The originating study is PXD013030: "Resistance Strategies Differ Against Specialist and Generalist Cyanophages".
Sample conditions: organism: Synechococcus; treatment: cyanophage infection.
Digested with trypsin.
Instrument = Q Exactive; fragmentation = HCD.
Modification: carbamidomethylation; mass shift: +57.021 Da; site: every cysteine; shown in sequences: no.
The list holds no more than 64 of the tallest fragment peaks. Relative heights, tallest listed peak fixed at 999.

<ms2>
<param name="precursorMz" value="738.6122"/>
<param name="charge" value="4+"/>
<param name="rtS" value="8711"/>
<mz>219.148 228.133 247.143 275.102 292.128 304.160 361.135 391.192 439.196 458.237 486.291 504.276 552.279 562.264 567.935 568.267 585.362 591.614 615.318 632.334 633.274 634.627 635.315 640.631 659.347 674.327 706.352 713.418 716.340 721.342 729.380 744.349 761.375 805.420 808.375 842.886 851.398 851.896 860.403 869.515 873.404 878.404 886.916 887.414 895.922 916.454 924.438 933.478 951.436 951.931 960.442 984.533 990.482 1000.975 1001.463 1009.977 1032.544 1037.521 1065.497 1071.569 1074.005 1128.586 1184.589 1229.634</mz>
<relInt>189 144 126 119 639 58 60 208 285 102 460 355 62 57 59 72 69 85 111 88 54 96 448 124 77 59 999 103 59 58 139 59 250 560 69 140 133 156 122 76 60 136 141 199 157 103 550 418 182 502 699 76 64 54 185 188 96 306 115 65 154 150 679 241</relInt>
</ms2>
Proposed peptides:
1. QQLINTHQTHGTDTGSAEVQVAMLSER [favoured, 70%]
2. QQLINSHQTHATDTGSAEVQVAMLSER [outside chance, 20%]
Ions assigned (best match): y6 (706.35) | b18 2+ (960.44) | y7 (805.42) | b18-NH3 2+ (951.93) | y5 (635.32) | y8 (933.48) | y4 (504.28) | y3 (391.19) | b17-NH3 2+ (887.41) | b19 2+ (1009.98) | b19-NH3 2+ (1001.46) | b18-H2O 2+ (951.44) | b17 2+ (895.92) | b16-NH3 2+ (851.90) | b20 2+ (1074.01) | int IN (228.13) | b17-H2O 2+ (886.92) | b16-H2O 2+ (851.40) | b18 3+ (640.63) | b16 2+ (860.40) | b20-NH3 2+ (1065.50) | y8-NH3 (916.45) | y8-H2O 2+ (458.24) | y9 (1032.54) | b15-NH3 2+ (808.38) | int DTGS (361.14) | b20 3+ (716.34) | y2 (304.16) | b19-H2O 2+ (1000.98)